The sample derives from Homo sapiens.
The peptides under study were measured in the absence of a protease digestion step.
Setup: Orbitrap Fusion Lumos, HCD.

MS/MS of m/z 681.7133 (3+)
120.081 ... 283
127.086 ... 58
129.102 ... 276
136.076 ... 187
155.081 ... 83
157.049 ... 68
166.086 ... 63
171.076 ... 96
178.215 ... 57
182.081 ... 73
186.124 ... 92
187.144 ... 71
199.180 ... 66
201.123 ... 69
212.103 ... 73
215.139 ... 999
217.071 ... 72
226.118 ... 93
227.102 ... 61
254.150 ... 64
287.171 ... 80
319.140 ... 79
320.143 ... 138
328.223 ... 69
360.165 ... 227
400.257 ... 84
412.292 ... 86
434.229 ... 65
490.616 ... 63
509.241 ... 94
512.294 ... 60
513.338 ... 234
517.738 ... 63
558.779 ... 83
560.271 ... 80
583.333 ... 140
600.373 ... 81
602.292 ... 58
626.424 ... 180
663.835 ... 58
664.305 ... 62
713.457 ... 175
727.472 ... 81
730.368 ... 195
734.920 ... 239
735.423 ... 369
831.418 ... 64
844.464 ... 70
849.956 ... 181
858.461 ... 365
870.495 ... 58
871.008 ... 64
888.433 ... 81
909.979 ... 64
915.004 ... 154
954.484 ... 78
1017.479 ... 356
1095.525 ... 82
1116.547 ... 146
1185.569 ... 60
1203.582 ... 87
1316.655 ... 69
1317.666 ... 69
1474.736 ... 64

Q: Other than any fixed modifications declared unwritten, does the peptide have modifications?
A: Yes, it carries oxidation on M6.

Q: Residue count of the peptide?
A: Length: 19 residues.

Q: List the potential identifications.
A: RQNLAM(+15.99)TGEVSLTGKILPV, probability 99%

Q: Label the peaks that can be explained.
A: 186.124: GK internal, 201.123: SL internal, 215.139: y2, 287.171: TGK internal, 328.223: y3, 400.257: LTGK internal, 412.292: GKIL internal, 509.241: b9²⁺, 512.294: b4, 558.779: b10²⁺, 583.333: b5, 602.292: b11²⁺, 626.424: y6, 727.472: y7, 730.368: b6, 831.418: b7, 849.956: b16-NH3²⁺, 858.461: b16²⁺, 888.433: b8, 915.004: b17²⁺, 1017.479: b9, 1116.547: b10, 1185.569: b11-H2O, 1203.582: b11, 1316.655: b12, 1317.666: b12 isotope, 1474.736: b14

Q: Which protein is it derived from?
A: Lon protease homolog, mitochondrial (LONP1, P36776), residues 874 to 892.

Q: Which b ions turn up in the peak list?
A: b4, b5, b6, b7, b8, b9, b10, b11, b12, b14, b16 and b17.